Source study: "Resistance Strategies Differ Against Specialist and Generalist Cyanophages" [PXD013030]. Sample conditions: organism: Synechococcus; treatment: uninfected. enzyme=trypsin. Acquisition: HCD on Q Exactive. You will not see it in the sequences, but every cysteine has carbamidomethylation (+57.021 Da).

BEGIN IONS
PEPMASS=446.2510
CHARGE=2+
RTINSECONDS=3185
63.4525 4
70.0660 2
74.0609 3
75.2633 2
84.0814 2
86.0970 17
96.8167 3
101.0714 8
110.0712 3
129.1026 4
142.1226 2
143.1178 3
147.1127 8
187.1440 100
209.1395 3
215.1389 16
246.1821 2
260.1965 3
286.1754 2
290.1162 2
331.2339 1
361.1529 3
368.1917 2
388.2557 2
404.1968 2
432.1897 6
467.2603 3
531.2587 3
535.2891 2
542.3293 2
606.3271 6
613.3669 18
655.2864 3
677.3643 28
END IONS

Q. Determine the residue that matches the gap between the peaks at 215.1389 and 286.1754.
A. Gap of 71.0365 observed, consistent with residue mass 71.0371 for alanine (A).

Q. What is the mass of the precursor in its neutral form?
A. Result 890.487 Da; calc: (m/z − 1.00728) × 2.

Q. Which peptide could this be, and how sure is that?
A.
* TIAAM[+15.9949]AAVK, probability 0.99

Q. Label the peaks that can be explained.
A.
187.1440  a2
677.3643  y7
613.3669  y7-CH4SO
86.0970  L/I immonium
215.1389  b2
147.1127  y1
606.3271  y6
129.1026  y1-H2O
361.1529  internal AAM[+15.9949]A
74.0609  a1
542.3293  y6-CH4SO
388.2557  y4
84.0814  K-NH3 immonium
290.1162  internal AAM[+15.9949]
535.2891  y5
246.1821  y2
286.1754  b3

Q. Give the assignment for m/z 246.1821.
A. Assignment for m/z 246.1821: y2, i.e. the last 2 residues (VK), charge 1+.

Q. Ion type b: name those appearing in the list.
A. b2 and b3.

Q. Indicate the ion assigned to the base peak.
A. m/z 187.1440 = a2; the first 2 residues (TI), charge 1+, minus CO.